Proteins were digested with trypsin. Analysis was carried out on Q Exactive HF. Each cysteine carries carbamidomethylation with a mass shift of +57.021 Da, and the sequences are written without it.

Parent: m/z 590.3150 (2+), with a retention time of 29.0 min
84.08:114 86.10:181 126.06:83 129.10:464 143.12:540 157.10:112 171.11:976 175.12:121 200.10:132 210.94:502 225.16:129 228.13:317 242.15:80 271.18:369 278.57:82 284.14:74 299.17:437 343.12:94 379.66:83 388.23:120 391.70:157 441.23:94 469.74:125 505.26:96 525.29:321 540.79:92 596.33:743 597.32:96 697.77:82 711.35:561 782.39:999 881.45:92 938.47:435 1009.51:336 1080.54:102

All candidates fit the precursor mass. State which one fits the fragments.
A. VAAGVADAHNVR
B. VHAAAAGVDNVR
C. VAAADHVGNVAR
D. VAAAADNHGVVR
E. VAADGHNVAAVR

VAAGVADAHNVR (A).

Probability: 0.99
Interpreted peaks: {"129.10": "int. GV-CO", "143.12": "a2+", "157.10": "int. GV", "171.11": "b2+", "175.12": "y1+", "200.10": "int. AAG", "228.13": "int. AGV", "242.15": "b3+", "271.18": "a4+", "299.17": "b4+", "388.23": "y3+", "391.70": "y7++", "441.23": "y8++", "469.74": "y9++", "505.26": "y10++", "525.29": "y4+", "540.79": "y11++", "596.33": "y5+", "711.35": "y6+", "782.39": "y7+", "881.45": "y8+", "938.47": "y9+", "1009.51": "y10+", "1080.54": "y11+"}